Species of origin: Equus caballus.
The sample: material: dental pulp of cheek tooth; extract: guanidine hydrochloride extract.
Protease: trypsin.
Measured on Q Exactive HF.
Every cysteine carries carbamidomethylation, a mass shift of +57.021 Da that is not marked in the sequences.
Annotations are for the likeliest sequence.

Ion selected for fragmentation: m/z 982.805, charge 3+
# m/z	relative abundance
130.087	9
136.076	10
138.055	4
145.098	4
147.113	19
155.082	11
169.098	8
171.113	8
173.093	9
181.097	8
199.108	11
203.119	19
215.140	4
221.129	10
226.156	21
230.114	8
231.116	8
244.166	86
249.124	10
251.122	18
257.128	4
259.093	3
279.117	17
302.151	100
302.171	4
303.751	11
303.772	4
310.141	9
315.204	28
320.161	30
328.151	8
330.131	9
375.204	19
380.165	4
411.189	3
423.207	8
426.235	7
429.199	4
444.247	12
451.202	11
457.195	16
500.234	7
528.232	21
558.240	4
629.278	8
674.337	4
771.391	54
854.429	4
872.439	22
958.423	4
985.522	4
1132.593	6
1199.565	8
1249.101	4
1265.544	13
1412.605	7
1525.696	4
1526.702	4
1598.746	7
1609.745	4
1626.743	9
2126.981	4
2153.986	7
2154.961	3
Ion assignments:
- y1-NH3, 130.087
- imm. Y, 136.076
- a2, 145.098
- y1, 147.113
- b2-H2O, 155.082
- int. AP, 169.098
- int. TP-CO, 171.113
- b2, 173.093
- int. TP-H2O, 181.097
- int. TP, 199.108
- int. LT, 215.140
- int. TF-CO, 221.129
- y2-H2O, 226.156
- int. MV, 231.116
- y2, 244.166
- int. TF, 249.124
- int. FM-CO, 251.122
- int. EE, 259.093
- int. FM, 279.117
- b3-H2O, 302.151
- int. PTE-H2O, 310.141
- y3, 315.204
- b3, 320.161
- int. PTE, 328.151
- int. EEA, 330.131
- int. TFM, 380.165
- a4, 423.207
- y4-H2O, 426.235
- int. TPTE, 429.199
- y4, 444.247
- b4, 451.202
- int. PTEE, 457.195
- int. PTEEA, 528.232
- y6, 674.337
- y7, 771.391
- y8-H2O, 854.429
- y8, 872.439
- y9, 985.522
- y10, 1132.593
Candidate: ATFMVGSYGPRPEEYEFLTPTEEAPK, probable, 90%
Chemical formula: C134H196N30O43S
Monoisotopic mass: 2945.3793 Da
Bond coverage: 12 of 25
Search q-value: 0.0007
Taxon: Equus caballus
Observed mass: 2945.393 Da
Order taken from the database: A1-T2, V5-E16, T21-E22